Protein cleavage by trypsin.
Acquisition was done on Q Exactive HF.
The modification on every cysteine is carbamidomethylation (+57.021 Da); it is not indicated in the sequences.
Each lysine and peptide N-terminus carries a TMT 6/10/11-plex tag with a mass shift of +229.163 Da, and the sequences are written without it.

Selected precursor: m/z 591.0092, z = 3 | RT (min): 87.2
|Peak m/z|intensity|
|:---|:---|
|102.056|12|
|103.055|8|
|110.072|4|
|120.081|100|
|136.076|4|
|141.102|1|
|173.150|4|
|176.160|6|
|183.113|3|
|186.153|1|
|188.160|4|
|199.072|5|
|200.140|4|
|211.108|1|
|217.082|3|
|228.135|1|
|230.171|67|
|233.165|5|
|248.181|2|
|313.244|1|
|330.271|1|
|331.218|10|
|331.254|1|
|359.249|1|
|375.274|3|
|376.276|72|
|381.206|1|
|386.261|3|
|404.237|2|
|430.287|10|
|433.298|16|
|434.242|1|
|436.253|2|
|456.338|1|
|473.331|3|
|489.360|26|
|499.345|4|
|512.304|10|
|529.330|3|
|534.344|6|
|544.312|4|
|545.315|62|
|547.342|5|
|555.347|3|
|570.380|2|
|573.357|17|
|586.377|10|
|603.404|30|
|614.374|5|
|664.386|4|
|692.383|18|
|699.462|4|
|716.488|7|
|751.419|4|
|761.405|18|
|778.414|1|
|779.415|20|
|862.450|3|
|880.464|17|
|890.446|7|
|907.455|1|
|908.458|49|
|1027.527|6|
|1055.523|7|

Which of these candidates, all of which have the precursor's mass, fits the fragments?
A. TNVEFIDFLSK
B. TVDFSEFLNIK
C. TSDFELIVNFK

B.

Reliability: 99%
Fragment annotation: 376.276 is y1; 489.360 is y2; 603.404 is y3; 716.488 is y4; 331.218 is b1; 430.287 is b2; 545.315 is b3; 692.383 is b4; 779.415 is b5; 908.458 is b6; 1055.523 is b7; 359.249 is y1-17; 586.377 is y3-17; 699.462 is y4-17; 761.405 is b5-18; 890.446 is b6-18; 664.386 is a4; 751.419 is a5; 880.464 is a6; 1027.527 is a7; 199.072 is int. SE-18; 200.140 is int. LN-28; 217.082 is int. SE; 228.135 is int. LN; 102.056 is E immonium; 120.081 is F immonium; 230.171 is intact tag